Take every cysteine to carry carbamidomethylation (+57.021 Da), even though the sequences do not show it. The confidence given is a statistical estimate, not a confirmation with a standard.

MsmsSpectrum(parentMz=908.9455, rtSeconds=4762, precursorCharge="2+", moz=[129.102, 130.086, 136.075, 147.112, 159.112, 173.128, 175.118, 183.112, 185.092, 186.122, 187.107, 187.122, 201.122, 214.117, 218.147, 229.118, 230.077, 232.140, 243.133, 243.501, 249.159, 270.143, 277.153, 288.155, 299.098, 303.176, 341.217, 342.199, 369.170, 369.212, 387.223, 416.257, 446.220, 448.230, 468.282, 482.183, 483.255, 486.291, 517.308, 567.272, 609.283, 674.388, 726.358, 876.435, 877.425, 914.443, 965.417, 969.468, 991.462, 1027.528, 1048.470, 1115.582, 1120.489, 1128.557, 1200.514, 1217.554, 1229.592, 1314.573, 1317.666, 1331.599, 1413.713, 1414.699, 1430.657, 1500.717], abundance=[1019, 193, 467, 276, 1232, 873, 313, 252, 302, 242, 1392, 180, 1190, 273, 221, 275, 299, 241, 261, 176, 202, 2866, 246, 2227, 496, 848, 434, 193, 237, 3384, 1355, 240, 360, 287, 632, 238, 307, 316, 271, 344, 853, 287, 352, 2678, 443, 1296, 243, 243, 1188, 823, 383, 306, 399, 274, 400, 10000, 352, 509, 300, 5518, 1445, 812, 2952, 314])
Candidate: SVTVVNPEDNMNTIAGR
Probability correct: 99%
Alternatives: n/a
Elemental formula: C74H125N23O28S; Precursor error: -1.1 ppm; Cleavages seen: 13 of 16; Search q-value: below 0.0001; Residues the ladder does not order: S1-V2, N10-N12
Peak assignments: 159.112 -> a(2), 173.128 -> VT-CO internal, 175.118 -> y(1), 183.112 -> VT-H2O internal, 186.122 -> VN-CO internal, 187.107 -> b(2), 201.122 -> VT internal, 214.117 -> VN internal, 230.077 -> DN internal, 232.140 -> y(2), 270.143 -> b(3)-H2O, 288.155 -> b(3), 303.176 -> y(3), 369.212 -> b(4)-H2O, 387.223 -> b(4), 416.257 -> y(4), 468.282 -> b(5)-H2O, 486.291 -> b(5), 517.308 -> y(5), 609.283 -> y(11)²⁺, 876.435 -> y(8), 991.462 -> y(9), 1120.489 -> y(10), 1200.514 -> y(11)-NH3, 1217.554 -> y(11), 1314.573 -> y(12)-NH3, 1331.599 -> y(12), 1430.657 -> y(13)

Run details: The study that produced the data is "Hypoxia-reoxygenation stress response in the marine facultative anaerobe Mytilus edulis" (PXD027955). The origin of the sample is Mytilus edulis. Recorded for this sample: material: digestive gland mitochondria; extract: phosphoprotein enrichment; treatment: hypoxia-reoxygenation (10 min anoxia, 15 min reoxygenation). Enzyme: trypsin. The peptides were measured on Q Exactive.